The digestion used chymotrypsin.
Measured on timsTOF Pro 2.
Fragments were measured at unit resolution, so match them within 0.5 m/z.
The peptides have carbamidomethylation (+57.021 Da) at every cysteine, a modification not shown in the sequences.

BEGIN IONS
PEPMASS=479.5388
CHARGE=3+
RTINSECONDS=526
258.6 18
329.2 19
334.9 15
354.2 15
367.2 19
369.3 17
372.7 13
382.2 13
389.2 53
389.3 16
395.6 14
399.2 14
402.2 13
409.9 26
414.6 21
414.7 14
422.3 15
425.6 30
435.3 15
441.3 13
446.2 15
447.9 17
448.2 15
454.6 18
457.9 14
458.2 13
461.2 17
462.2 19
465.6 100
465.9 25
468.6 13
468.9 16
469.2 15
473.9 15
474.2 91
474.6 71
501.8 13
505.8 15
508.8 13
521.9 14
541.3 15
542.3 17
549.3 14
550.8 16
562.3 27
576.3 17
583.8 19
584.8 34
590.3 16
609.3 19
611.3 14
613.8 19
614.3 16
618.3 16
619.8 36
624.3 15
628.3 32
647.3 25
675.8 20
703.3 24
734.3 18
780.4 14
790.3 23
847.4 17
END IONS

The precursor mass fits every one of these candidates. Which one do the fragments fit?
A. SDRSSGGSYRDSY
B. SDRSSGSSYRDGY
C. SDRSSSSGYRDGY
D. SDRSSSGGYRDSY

Final answer: A, SDRSSGGSYRDSY.

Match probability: 99%
Fragment annotation:
b4 446.2
b11++ 584.8
b6 590.3
b12++ 628.3
b7 647.3
y5 703.3
b8 734.3
y6 790.3
y7 847.4